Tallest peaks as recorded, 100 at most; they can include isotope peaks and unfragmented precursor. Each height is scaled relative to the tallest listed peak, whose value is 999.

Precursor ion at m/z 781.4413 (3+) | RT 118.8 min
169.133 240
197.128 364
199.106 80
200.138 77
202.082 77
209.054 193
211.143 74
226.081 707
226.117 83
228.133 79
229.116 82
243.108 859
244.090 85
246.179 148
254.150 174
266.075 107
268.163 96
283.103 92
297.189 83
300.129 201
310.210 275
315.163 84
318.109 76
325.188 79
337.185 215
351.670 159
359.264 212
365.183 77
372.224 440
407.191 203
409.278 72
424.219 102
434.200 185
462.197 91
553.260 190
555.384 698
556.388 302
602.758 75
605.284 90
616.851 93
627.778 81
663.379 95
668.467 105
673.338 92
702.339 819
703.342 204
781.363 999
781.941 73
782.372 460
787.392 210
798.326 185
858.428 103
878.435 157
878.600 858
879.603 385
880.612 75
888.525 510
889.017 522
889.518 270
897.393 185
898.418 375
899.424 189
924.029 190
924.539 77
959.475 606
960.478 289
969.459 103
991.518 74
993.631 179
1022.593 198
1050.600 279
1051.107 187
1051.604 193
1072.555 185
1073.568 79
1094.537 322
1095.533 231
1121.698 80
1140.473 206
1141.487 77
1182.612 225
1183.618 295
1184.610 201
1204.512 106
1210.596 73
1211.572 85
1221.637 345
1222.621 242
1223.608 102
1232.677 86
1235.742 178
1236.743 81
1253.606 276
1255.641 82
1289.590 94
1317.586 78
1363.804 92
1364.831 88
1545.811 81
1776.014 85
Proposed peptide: NQGPVAPESVKNQDPILPVLVK (confidence 0.99)
Modifications: none; Mass error: +0.7 ppm; Intensity explained: 37%; Bonds covered: 13 of 21; Observed mass: 2341.302 Da; Residues the ladder does not order: N1-Q2, P4-V5, P7-V10, P15-I16, P18-V19, V21-K22
Identified fragments: b2 = 243.108 | y8 = 878.600 | b2-NH3 = 226.081 | y5 = 555.384 | y16++ = 888.525 | y8 iso1 = 879.603 | b12 = 1221.637 | y5 iso1 = 556.388 | y20++ = 1050.600 | internal LPV = 310.210 | y3 = 359.264 | b3 = 300.129 | y20++ iso2 = 1051.604 | y17++ = 924.029 | y20++ iso1 = 1051.107 | y9 = 993.631 | y11 = 1235.742 | internal GPV = 254.150 | y2 = 246.179 | y6 = 668.467 | internal PVA = 268.163 | y12 = 1363.804 | b3-NH3 = 283.103 | y16 = 1776.014 | y11 iso1 = 1236.743 | y10 = 1121.698 | internal GPVA = 325.188 | y17++ iso1 = 924.539 | y8 iso2 = 880.612 | internal PVLV = 409.278

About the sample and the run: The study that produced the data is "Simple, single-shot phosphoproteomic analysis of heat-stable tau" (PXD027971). Species in the dataset: Macaca mulatta and Rattus norvegicus. Digestion of the proteins employed trypsin. The experiment used Q Exactive as its mass spectrometer.